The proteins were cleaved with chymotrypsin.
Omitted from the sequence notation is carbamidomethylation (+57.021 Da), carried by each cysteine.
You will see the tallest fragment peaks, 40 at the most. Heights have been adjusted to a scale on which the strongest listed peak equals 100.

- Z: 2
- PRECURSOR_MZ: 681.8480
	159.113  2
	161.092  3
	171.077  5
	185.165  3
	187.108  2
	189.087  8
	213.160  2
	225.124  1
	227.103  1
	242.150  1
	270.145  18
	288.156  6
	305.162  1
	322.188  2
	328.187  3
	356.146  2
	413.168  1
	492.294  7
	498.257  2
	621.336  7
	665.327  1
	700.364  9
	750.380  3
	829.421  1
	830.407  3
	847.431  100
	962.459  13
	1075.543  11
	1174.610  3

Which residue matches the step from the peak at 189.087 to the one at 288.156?
The spacing of 99.069 matches valine (V), whose residue mass is 99.068.

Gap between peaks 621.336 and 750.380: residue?
The gap amounts to 129.044; the matching residue is glutamate (E) at residue mass 129.043.

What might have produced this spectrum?
TSVLDPEEGIRF [very strong, 99%]

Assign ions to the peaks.
  322.188 y2
  492.294 y4
  621.336 y5
  750.380 y6
  847.431 y7
  962.459 y8
  1075.543 y9
  1174.610 y10
  189.087 b2
  288.156 b3
  305.162 y2-NH3
  829.421 y7-H2O
  830.407 y7-NH3
  171.077 b2-H2O
  270.145 b3-H2O
  498.257 b5-H2O
  161.092 a2
  159.113 internal SV-CO
  185.165 internal VL-CO
  187.108 internal SV
  213.160 internal VL
  227.103 internal PE
  328.187 internal VLD
  356.146 internal PEE
  413.168 internal PEEG

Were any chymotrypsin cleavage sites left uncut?
missed=1; after L4.

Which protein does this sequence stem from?
Probable citrate synthase, mitochondrial (cts-1, P34575), residues 84 to 95.